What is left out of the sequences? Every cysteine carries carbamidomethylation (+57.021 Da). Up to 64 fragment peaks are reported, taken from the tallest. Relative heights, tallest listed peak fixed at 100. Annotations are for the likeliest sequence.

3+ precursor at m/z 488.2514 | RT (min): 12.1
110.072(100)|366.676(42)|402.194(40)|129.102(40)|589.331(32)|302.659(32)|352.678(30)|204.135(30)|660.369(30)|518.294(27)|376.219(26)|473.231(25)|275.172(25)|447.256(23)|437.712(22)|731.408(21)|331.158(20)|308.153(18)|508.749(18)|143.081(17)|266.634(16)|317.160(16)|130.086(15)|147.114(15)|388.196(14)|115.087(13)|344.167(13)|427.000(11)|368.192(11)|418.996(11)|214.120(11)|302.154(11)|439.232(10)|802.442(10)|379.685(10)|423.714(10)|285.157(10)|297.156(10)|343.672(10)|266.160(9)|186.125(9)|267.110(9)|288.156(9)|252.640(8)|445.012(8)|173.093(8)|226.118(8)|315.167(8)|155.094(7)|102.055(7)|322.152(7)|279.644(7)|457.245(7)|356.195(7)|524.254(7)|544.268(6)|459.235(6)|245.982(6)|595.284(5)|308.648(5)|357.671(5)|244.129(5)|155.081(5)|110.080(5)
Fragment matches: immonium H at 110.07, b6 2+ at 366.68, b7 2+ at 402.19, y1-H2O at 129.10, y7 at 589.33, y2 at 204.14, y8 at 660.37, y6 at 518.29, y4 at 376.22, b9 2+ at 473.23, y3 at 275.17, y5 at 447.26, b8 2+ at 437.71, y9 at 731.41, b5 2+ at 331.16, b10 2+ at 508.75, AA internal at 143.08, b4 2+ at 266.63, y1-NH3 at 130.09, y1 at 147.11, AA-CO internal at 115.09, AAA internal at 214.12, y10 at 802.44, AAAA internal at 285.16, b2 at 266.16, y2-H2O at 186.13, EH internal at 267.11, AT internal at 173.09, AAT-H2O internal at 226.12, AAAT internal at 315.17, immonium E at 102.06, b5-H2O 2+ at 322.15, y11-H2O 2+ at 457.25, b11 2+ at 544.27, b6-H2O 2+ at 357.67, AAT internal at 244.13, AT-H2O internal at 155.08
Putative IDs:
1. HKEHEAAAAAATAGK: 0.99
Mods: none
Formula: C61H99N21O21
Monoisotopic mass: 1461.7324 Da
Precursor mass error: -0.0 ppm
Share of listed intensity explained: 71%
Source protein: Intersectin 2 (EmuJ_000513400, A0A068Y3U7)
Protein's organism: Echinococcus multilocularis
Precursor neutral mass: 1461.732 Da
Order not fixed by the main ion series: H1-K2, E3-H4

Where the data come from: The sample is from Echinococcus multilocularis. Conditions of this sample: material: metacestode vesicle tissue; method: nanoLC C18, Q Exactive, data-dependent label-free. Digestion was done with trypsin. Spectra were acquired by HCD fragmentation.